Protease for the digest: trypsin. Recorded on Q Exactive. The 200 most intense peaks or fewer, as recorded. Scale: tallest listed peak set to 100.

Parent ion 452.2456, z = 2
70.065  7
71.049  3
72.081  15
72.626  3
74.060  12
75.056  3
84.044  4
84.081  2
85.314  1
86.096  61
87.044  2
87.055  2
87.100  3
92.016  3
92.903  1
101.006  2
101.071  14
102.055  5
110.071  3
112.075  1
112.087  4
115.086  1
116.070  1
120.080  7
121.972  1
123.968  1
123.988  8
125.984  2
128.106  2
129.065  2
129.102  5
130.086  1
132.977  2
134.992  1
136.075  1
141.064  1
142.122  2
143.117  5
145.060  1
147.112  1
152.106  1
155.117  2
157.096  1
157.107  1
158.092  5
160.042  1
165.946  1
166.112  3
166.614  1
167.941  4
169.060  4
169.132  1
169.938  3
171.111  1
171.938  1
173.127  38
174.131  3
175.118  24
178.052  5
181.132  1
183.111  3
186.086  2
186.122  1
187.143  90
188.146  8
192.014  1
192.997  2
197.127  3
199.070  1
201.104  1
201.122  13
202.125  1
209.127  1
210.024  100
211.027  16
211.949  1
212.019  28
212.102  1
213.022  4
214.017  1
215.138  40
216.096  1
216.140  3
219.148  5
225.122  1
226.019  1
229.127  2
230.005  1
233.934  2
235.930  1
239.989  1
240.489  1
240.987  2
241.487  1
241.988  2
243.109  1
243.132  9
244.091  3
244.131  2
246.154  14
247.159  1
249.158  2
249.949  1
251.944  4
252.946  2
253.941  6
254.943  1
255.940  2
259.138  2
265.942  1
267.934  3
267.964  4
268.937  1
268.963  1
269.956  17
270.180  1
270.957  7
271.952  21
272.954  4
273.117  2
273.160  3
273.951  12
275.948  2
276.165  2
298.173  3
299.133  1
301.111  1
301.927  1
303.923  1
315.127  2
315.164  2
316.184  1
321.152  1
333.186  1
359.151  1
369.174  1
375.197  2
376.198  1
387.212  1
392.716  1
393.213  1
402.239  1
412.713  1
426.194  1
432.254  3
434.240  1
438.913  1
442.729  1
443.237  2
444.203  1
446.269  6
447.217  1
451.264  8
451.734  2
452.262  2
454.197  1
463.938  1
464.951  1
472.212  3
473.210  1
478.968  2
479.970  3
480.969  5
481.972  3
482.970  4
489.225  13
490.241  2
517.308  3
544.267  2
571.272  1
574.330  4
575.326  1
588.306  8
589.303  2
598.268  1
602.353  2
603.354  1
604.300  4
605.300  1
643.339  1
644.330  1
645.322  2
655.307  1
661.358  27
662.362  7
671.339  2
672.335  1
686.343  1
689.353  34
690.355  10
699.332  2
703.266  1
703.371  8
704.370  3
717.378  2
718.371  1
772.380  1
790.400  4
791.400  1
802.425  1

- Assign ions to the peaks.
  m/z 74.06: immonium T
m/z 84.04: immonium E-H2O
m/z 86.10: immonium L/I
m/z 87.10: immonium L/I M+1
m/z 102.06: immonium E
m/z 112.09: immonium R-NH3
m/z 157.11: y1-H2O
m/z 158.09: y1-NH3
m/z 175.12: y1
m/z 186.09: internal GAG
m/z 215.14: a2
m/z 216.10: internal SGA
m/z 216.14: a2 M+1
m/z 225.12: b2-H2O
m/z 243.13: b2
m/z 259.14: y2-NH3
m/z 273.12: internal SGAG
m/z 276.17: y2
m/z 369.17: b4-H2O
m/z 443.24: parent-H2O^2
m/z 446.27: y4
m/z 517.31: y5
m/z 574.33: y6
m/z 644.33: y7-NH3
m/z 661.36: y7
m/z 662.36: y7 M+1
m/z 790.40: y8
m/z 791.40: y8 M+1

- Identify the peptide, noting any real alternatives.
  LESGAGITR [0.95]